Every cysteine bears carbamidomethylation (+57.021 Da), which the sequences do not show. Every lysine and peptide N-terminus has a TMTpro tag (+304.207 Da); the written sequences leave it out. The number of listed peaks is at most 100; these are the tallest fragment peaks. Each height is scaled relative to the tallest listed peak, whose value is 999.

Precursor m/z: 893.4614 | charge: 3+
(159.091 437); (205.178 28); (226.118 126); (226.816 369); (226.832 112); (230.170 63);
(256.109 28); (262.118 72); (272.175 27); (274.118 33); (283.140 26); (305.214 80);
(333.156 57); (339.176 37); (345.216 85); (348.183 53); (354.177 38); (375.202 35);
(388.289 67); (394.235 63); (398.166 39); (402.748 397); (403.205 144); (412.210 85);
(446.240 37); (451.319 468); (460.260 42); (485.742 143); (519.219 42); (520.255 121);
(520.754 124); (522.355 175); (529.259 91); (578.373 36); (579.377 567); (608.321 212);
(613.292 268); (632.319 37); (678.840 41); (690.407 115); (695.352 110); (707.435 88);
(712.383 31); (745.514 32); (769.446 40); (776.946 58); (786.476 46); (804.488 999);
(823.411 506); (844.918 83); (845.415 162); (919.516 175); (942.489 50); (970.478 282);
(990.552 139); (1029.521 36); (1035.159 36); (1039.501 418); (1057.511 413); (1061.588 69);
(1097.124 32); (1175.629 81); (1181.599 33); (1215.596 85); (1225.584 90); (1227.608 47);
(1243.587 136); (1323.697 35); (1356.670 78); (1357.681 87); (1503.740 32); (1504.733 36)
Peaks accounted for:
- immonium W, 159.091
- internal-PQ, 226.118
- internal-SW-H2O, 256.109
- internal-FN, 262.118
- internal-SW, 274.118
- internal-PQG, 283.140
- whole tag, 305.214
- internal-FNA, 333.156
- internal-PQGA, 354.177
- internal-LFN, 375.202
- y5-NH3++, 394.235
- internal-DPQG, 398.166
- y5++, 402.748
- internal-LFNA, 446.240
- y1, 451.319
- y6++, 460.260
- y2, 522.355
- y3, 579.377
- b3, 608.321
- y4-NH3, 690.407
- b4, 695.352
- y4, 707.435
- y5, 804.488
- b5, 823.411
- y6, 919.516
- a6, 942.489
- b6, 970.478
- y7, 990.552
- a7, 1029.521
- b7-H2O, 1039.501
- b7, 1057.511
- y8, 1061.588
- y9, 1175.629
- a8, 1215.596
- b8-H2O, 1225.584
- b8, 1243.587
- b9, 1356.670
- b9 13C, 1357.681
- b10, 1503.740
- b10 13C, 1504.733
Proposed peptide: STDSQFSWLFNAADPQGAK
Estimated probability: 0.99
Modified residues: only the fixed ones | Calculated mass: 2677.3633 Da | Precursor error: -0.4 ppm | Backbone bonds with an ion: 16 of 18 | Source protein: Uncharacterized protein (Bd1743, Q6MM95) | Neutral mass: 2677.362 Da | Order taken from the database: S1-D3

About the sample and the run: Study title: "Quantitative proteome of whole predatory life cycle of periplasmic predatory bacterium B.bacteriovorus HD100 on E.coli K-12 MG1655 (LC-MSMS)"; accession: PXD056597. Species of origin: Bdellovibrio bacteriovorus HD100. Conditions of this sample: strain: HD100 and K-12 MG1655; material: cell pellet; genotype: wild type; medium: Ca/HEPES buffer. Protein digestion was performed with trypsin. What were the spectra measured on? Orbitrap Fusion Lumos.